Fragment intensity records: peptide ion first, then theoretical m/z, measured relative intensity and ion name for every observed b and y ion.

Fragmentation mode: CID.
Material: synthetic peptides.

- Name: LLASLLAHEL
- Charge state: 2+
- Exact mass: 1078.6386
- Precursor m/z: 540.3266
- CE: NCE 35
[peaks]
227.18[29.0] <b2>
261.14[4.0] <y2>
298.21[10.0] <b3>
385.24[7.0] <b4>
391.72[1.0] <y7^2+>
398.20[22.0] <y3>
410.26[3.0] <b8^2+>
427.24[11.0] <y8^2+>
469.24[44.0] <y4>
474.78[25.0] <b9^2+>
483.78[5.0] <y9^2+>
498.33[29.0] <b5>
582.32[44.0] <y5>
611.41[24.0] <b6>
682.45[10.0] <b7>
695.41[15.0] <y6>
782.44[27.0] <y7>
819.51[15.0] <b8>
853.48[100.0] <y8>
948.55[15.0] <b9>
966.56[4.0] <y9>

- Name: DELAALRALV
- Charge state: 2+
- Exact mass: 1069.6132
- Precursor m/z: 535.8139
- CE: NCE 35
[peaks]
231.17[3.0] <y2>
245.08[8.0] <b2>
302.21[2.0] <y3>
358.16[10.0] <b3>
385.21[2.0] <b7^2+>
413.78[4.0] <y8^2+>
420.73[19.0] <b8^2+>
429.20[12.0] <b4>
458.31[13.0] <y4>
477.27[100.0] <b9^2+>
500.24[10.0] <b5>
571.39[15.0] <y5>
613.32[9.0] <b6>
642.43[19.0] <y6>
713.47[17.0] <y7>
769.42[9.0] <b7>
826.55[6.0] <y8>
840.46[38.0] <b8>
953.54[19.0] <b9>

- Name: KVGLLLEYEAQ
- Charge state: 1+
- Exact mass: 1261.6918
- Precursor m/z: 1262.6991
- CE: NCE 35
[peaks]
510.22[1.0] <y4>
511.36[5.0] <b5>
624.44[12.0] <b6>
752.35[2.0] <y6>
753.49[24.0] <b7>
865.43[1.0] <y7>
916.55[30.0] <b8>
1035.54[3.0] <y9>
1045.59[63.0] <b9>
1116.63[100.0] <b10>
1134.60[5.0] <y10>

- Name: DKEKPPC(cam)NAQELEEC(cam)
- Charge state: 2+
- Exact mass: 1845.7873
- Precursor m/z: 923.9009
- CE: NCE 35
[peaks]
308.09[3.0] <y2>
373.17[16.0] <b3>
437.13[2.0] <y3>
501.27[21.0] <b4>
550.22[5.0] <y4>
598.32[2.0] <b5>
649.30[3.0] <b11^2+>
679.26[3.0] <y5>
695.37[2.0] <b6>
705.84[11.0] <b12^2+>
770.36[32.0] <b13^2+>
802.34[2.0] <y13^2+>
807.32[4.0] <y6>
834.88[56.0] <b14^2+>
855.40[5.0] <b7>
866.39[29.0] <y14^2+>
878.36[7.0] <y7>
969.45[7.0] <b8>
992.40[2.0] <y8>
1040.48[14.0] <b9>
1152.43[3.0] <y9>
1168.54[26.0] <b10>
1249.48[7.0] <y10>
1297.58[19.0] <b11>
1346.54[100.0] <y11>
1410.67[19.0] <b12>
1474.63[8.0] <y12>
1539.71[14.0] <b13>
1603.67[2.0] <y13>
1668.75[3.0] <b14>

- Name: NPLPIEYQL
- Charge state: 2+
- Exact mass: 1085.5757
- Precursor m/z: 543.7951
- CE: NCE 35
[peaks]
212.10[4.1] <b2>
260.16[11.0] <y2>
325.19[8.2] <b3>
422.24[8.2] <b4>
423.22[31.5] <y3>
535.32[100.0] <b5>
552.27[6.8] <y4>
664.37[83.5] <b6>
665.35[24.7] <y5>
762.40[11.0] <y6>
827.43[45.2] <b7>
955.49[89.0] <b8>